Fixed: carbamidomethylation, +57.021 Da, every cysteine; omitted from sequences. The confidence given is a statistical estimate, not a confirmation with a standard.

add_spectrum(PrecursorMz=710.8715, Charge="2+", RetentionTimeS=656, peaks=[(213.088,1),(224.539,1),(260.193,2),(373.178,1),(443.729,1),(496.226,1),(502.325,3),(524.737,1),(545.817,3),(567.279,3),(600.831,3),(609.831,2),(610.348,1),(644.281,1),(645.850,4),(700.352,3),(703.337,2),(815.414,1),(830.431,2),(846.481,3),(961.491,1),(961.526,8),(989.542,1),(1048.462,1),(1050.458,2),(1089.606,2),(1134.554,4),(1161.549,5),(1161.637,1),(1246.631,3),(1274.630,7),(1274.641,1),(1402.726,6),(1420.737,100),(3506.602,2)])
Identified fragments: 260.193 y2 +LK, 502.325 y4 +EI, 846.481 y7 +SKE, 961.526 y8 +D, 1089.606 y9 +K, 609.831 y10^2 +E, 1048.462 b9, 524.737 b9^2, 1161.549 b10 +I, 1274.630 b11 +L, 600.831 y10-H2O^2, 644.281 b6-H2O, 1246.631 a11, 1420.737 p
Putative IDs:
  MAEKDSKEEILK (secure, 99%)
Modifications: none; Monoisotopic mass: 1419.7279 Da; Precursor error: +0.4 ppm; Cleavages seen: 8 of 11; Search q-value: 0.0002

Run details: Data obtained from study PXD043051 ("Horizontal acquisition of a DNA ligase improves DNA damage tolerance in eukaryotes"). In terms of species, the sample is from Adineta vaga. Experimental condition: material: whole animal soluble protein extract. The peptides result from digestion with trypsin. MS instrument: timsTOF Pro.